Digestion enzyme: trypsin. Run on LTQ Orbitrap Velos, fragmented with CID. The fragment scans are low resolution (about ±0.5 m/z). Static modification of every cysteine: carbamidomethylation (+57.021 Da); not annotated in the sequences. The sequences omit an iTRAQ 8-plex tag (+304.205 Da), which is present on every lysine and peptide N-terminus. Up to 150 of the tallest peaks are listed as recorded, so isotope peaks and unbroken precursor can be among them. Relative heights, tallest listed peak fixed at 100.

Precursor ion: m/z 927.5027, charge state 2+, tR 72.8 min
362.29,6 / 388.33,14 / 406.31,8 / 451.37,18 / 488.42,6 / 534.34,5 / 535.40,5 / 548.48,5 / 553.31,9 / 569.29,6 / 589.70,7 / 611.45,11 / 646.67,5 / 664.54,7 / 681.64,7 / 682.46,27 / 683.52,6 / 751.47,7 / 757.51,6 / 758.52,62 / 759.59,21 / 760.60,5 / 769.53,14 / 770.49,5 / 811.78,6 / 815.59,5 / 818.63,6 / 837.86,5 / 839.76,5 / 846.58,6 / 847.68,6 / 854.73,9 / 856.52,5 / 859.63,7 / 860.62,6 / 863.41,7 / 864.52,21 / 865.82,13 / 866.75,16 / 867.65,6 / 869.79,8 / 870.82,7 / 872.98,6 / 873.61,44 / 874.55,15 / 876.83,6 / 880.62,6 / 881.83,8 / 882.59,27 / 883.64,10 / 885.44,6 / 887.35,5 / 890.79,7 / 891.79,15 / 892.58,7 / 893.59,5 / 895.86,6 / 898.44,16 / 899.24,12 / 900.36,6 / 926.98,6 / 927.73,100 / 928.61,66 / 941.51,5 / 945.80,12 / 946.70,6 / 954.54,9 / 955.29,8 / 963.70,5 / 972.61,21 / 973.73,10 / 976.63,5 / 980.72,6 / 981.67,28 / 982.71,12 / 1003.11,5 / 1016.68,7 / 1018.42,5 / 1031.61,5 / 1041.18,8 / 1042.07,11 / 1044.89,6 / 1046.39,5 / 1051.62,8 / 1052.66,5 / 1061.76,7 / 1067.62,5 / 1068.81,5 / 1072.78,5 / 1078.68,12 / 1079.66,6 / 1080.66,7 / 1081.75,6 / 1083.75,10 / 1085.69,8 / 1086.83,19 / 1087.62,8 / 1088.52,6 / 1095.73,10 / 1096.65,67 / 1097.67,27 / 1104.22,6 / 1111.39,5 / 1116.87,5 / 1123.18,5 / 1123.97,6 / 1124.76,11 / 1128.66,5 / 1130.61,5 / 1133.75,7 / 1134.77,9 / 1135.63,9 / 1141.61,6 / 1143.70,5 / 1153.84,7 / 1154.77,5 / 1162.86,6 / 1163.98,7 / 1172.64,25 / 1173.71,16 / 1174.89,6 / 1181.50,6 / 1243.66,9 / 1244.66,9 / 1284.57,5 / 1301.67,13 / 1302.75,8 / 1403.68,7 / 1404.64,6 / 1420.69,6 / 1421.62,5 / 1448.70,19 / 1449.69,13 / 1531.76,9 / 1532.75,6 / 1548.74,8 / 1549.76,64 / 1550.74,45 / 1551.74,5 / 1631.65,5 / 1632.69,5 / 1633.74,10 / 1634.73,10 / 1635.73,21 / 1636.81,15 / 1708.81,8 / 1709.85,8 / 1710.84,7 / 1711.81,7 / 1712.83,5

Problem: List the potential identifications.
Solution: {"TFESLVDFCK": "99%"}

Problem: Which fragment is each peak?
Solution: b1 (406.31), y1 (451.37), y6-H2O(2+) (534.34), b2-H2O (535.40), b2 (553.31), y2 (611.45), b3-H2O (664.54), b3 (682.46), b3 13C (683.52), b4-H2O (751.47), y3 (758.52), y3 13C (759.59), b4 (769.53), b4 13C (770.49), y4-NH3 (856.52), b5-H2O (864.52), y4 (873.61), y4 13C (874.55), b5 (882.59), b5 13C (883.64), y5-H2O (954.54), b6-H2O (963.70), y5 (972.61), y5 13C (973.73), b6 (981.67), b6 13C (982.71), y6-H2O (1067.62), b7-H2O (1078.68), b7-H2O 13C (1079.66), y6 (1085.69), b7 (1096.65), b7 13C (1097.67), y7 (1172.64), y7 13C (1173.71), b8 (1243.66), b8 13C (1244.66), y8 (1301.67), y8 13C (1302.75), b9 (1403.68), b9 13C (1404.64), y9 (1448.70), y9 13C (1449.69)

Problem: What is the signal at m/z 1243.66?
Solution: Assignment for m/z 1243.66: b8, i.e. the first 8 residues (TFESLVDF), charge 1+.

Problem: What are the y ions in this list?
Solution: y1, y2, y3, y4, y5, y6, y7, y8 and y9.

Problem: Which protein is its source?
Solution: Hydroxyacyl-coenzyme A dehydrogenase, mitochondrial (Hadh, Q9WVK7, Rattus norvegicus), residues 193 to 202 (shared; other genes: 1).